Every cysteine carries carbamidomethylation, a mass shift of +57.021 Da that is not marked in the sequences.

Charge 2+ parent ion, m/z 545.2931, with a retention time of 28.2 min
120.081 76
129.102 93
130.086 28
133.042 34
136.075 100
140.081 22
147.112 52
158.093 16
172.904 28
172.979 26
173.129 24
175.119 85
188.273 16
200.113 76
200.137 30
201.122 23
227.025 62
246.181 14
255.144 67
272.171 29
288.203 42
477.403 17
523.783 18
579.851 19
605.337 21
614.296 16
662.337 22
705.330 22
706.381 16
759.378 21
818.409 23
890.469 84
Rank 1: (carb)-RPSTYGIPR
Conf.: high
Modified residues: carbamylation on the N-terminus | Chemical formula: C47H76N16O14 | Explained intensity: 44% | Bonds covered: 6 of 8 | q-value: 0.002 | Source protein: General transcription factor II-I (GTF2I, P78347) | Taxon: Homo sapiens | Precursor neutral mass: 1088.572 Da
Fragment ions: 136.075 -> imm Y | 175.119 -> y1 | 890.469 -> y8 | 200.113 -> b1 | 255.144 -> y2-NH3 | 272.171 -> y2 | 818.409 -> b7 | 705.330 -> b6 | 605.337 -> y5 | 706.381 -> y6 | 158.093 -> y1-NH3

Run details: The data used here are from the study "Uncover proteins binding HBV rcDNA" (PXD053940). Organism(s): Homo sapiens. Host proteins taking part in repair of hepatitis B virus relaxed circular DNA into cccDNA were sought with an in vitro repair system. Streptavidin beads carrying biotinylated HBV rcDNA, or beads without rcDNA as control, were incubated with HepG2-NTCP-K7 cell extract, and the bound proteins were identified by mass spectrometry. Conditions of this sample: strain: HepG2-NTCP-K7; material: cell extract; time: 5 min; extract: streptavidin bead pull-down, urea elution. Peptides were generated by digestion with trypsin. How were the spectra acquired? On Orbitrap Exploris 480, using HCD.